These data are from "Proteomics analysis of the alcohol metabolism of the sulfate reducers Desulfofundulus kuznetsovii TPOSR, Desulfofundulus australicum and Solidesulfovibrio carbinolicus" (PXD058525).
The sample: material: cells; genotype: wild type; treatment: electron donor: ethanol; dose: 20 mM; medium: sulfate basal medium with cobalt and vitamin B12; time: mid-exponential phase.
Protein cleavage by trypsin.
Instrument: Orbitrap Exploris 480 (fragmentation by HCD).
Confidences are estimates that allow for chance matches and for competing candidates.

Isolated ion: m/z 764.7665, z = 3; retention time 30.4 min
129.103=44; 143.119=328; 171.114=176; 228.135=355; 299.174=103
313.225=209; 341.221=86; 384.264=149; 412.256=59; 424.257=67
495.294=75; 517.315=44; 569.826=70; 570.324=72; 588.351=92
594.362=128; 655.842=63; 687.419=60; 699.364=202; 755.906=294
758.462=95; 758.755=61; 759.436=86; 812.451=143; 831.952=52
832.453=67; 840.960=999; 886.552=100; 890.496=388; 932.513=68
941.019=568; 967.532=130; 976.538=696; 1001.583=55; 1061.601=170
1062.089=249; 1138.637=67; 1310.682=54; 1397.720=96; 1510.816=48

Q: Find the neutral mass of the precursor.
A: 2291.278 Da, from (m/z − 1.00728) × 3.

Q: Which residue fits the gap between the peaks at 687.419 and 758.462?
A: Here the gap is 71.043, a match for alanine (A) with its residue mass of 71.037.

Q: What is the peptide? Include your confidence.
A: GLGLATVGILSGDHDKAVATLAGR
Estimated confidence: 99%
Could also be: nothing close

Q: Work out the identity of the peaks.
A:
* 517.315 = y5
* 588.351 = y6
* 687.419 = y7
* 758.462 = y8
* 886.552 = y9
* 1001.583 = y10
* 1138.637 = y11
* 569.826 = y11++
* 1310.682 = y13
* 655.842 = y13++
* 1397.720 = y14
* 699.364 = y14++
* 1510.816 = y15
* 755.906 = y15++
* 812.451 = y16++
* 840.960 = y17++
* 890.496 = y18++
* 941.019 = y19++
* 976.538 = y20++
* 1061.601 = y22++
* 171.114 = b2
* 228.135 = b3
* 341.221 = b4
* 412.256 = b5
* 831.952 = y17-H2O++
* 832.453 = y17-NH3++
* 932.513 = y19-NH3++
* 967.532 = y20-H2O++
* 495.294 = b6-H2O
* 594.362 = b7-H2O
* 143.119 = a2
* 313.225 = a4
* 384.264 = a5
* 758.755 = prec-H2O+++
* 570.324 = y11++ isotope

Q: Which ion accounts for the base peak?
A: The identity of the m/z 840.960 peak is y17++: the last 17 residues (GILSGDHDKAVATLAGR), charge 2+.

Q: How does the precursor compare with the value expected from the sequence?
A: +7.8 ppm, based on a calculated m/z of 764.7605.

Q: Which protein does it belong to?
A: P-type Zn(2+) transporter (C3Y92_13170, A0A4P6HM71, Solidesulfovibrio carbinolicus), residues 463 to 486.